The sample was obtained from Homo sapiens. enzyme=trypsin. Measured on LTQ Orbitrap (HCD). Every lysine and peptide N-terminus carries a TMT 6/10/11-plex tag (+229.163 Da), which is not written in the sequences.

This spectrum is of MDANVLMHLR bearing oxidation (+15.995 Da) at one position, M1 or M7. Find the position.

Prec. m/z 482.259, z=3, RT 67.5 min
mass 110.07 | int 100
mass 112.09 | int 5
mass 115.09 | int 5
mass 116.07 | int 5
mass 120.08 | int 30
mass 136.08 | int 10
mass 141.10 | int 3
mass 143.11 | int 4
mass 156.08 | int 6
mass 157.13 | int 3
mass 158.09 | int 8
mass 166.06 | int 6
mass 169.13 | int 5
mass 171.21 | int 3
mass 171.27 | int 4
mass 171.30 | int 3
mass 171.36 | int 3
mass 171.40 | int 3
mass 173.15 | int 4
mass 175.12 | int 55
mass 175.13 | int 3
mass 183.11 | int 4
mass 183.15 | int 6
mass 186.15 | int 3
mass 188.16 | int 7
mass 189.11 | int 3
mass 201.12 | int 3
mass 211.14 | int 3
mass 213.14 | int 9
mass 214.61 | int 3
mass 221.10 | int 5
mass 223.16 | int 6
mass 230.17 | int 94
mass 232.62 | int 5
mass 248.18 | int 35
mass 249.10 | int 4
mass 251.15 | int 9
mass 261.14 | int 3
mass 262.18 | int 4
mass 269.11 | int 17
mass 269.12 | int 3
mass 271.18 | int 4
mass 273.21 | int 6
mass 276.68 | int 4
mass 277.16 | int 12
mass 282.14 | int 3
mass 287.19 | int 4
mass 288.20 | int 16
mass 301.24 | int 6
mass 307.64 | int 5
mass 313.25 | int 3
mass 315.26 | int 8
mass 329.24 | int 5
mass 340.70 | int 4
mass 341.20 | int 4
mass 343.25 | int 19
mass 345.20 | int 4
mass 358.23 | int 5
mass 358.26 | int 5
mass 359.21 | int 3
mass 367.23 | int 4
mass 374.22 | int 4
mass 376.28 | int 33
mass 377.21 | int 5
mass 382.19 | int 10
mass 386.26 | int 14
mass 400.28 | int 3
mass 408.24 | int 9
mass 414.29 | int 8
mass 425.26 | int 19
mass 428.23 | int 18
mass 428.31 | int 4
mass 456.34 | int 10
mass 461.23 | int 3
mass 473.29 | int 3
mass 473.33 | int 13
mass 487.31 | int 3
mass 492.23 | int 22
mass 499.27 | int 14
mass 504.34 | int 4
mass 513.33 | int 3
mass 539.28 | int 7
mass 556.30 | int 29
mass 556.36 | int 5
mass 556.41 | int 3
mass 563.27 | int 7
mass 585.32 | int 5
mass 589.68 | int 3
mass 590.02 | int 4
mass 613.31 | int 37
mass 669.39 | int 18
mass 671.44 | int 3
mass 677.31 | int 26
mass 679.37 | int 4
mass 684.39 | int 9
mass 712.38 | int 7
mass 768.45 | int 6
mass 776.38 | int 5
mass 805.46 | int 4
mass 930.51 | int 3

b2 at 492.23, y4 at 556.30 and b4 at 677.31: consistent with M1, not with M7. M(ox)DANVLMHLR, modified at M1.

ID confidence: 0.99
Identified fragments: [(110.07, "immonium H"), (112.09, "immonium R-NH3"), (158.09, "y1-NH3"), (175.12, "y1"), (213.14, "y3++"), (230.17, "intact tag"), (271.18, "y2-NH3"), (288.20, "y2"), (377.21, "b1"), (382.19, "int LMH"), (408.24, "y3-NH3"), (425.26, "y3"), (428.23, "b2-CH4SO"), (492.23, "b2"), (499.27, "b3-CH4SO"), (539.28, "y4-NH3"), (556.30, "y4"), (563.27, "b3"), (613.31, "b4-CH4SO"), (669.39, "y5"), (677.31, "b4"), (712.38, "b5-CH4SO"), (768.45, "y6"), (776.38, "b5")]